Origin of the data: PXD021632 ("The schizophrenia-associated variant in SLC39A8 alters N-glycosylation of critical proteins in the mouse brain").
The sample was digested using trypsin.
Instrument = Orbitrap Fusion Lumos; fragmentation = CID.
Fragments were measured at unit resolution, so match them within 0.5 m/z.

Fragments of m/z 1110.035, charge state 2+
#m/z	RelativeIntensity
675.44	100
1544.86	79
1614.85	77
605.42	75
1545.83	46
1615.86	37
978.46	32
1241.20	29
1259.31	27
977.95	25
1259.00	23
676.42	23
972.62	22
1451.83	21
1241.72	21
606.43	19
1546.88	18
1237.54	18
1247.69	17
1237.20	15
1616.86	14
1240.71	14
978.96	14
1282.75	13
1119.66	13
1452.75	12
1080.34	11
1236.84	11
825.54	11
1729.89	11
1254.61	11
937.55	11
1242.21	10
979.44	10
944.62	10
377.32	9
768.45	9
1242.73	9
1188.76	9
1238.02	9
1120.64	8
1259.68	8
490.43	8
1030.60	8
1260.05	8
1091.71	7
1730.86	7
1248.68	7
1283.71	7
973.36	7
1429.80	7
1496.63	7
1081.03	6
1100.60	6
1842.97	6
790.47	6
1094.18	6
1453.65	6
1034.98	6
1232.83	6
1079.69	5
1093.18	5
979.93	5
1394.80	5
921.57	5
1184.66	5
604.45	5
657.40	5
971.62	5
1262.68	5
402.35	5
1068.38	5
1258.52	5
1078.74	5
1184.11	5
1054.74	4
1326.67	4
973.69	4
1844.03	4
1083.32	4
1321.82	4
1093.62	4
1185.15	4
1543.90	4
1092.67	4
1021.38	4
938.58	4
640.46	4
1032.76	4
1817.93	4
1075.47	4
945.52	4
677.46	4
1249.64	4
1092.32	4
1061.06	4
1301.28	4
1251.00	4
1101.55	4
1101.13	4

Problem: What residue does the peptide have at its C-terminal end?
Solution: The residue is arginine (R).

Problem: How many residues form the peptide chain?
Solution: A total of 16 residues.

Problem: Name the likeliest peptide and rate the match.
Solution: {"(+229.16)-FLDYGFFYFDGSEVQR": "99%"}

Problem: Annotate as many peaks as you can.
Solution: 377.32 [b1], 402.35 [y3], 490.43 [b2], 605.42 [b3], 606.43 [b3 13C], 657.40 [y6-H2O], 675.44 [y6], 676.42 [y6 13C], 768.45 [b4], 790.47 [y7], 825.54 [b5], 937.55 [y8], 938.58 [y8 13C], 944.62 [a6], 972.62 [b6], 1091.71 [a7], 1100.60 [y9], 1101.13 [precursor-H2O++], 1119.66 [b7], 1120.64 [b7 13C], 1247.69 [y10], 1248.68 [y10 13C], 1282.75 [b8], 1283.71 [b8 13C], 1394.80 [y11], 1429.80 [b9], 1451.83 [y12], 1452.75 [y12 13C], 1544.86 [b10], 1545.83 [b10 13C], 1614.85 [y13], 1615.86 [y13 13C], 1729.89 [y14], 1730.86 [y14 13C], 1817.93 [b13], 1842.97 [y15], 1844.03 [y15 13C]

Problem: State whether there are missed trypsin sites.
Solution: Zero.

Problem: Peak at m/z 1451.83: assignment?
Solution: Ion: y12. m/z: 1451.83. Corresponds to the last 12 residues (GFFYFDGSEVQR), charge 1+.